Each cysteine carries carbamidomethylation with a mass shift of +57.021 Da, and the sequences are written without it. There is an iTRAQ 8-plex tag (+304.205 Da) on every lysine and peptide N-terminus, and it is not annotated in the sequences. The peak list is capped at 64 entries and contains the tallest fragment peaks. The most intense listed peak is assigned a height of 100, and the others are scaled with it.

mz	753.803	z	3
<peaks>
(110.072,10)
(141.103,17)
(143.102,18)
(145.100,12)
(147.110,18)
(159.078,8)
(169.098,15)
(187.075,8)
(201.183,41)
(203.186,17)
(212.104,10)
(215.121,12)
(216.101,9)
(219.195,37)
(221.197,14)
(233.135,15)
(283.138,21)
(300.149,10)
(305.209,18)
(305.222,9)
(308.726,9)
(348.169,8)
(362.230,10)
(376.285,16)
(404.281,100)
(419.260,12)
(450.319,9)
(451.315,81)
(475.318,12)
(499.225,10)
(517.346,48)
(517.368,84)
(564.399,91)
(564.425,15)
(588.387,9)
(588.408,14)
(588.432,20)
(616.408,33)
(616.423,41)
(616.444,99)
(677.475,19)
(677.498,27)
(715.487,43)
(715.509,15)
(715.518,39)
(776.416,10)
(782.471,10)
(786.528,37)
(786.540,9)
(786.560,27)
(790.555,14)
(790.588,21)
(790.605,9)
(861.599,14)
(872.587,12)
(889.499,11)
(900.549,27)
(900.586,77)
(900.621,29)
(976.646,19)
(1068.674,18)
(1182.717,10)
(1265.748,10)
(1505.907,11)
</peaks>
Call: VLVVANPANTN[+0.9840]ALILK
How sure: highly likely
Elemental formula: C89[13C]14H179N25[15N]2O28
Monoisotopic mass: 2258.3823 Da
Intensity explained: 46%
Bonds covered: 14 of 15
Neutral mass: 2258.387 Da
Peak identities: 141.10 [internal PA-CO], 169.10 [internal PA], 212.10 [internal NP], 283.14 [internal ANP], 376.29 [a1+], 404.28 [b1+], 451.32 [y1+], 517.37 [b2+], 564.40 [y2+], 588.43 [a3+], 616.42 [b3+], 677.48 [y3+], 715.51 [b4+], 786.54 [b5+], 790.56 [y4+], 861.60 [y5+], 872.59 [a6+], 900.59 [b6+], 976.65 [y6+], 1068.67 [b8+], 1182.72 [b9+], 1265.75 [b10-H2O+]

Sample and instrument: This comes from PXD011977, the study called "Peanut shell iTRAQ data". Sample source (organism): Arachis hypogaea. For digestion, trypsin was used. Note that the instrument was TripleTOF 5600.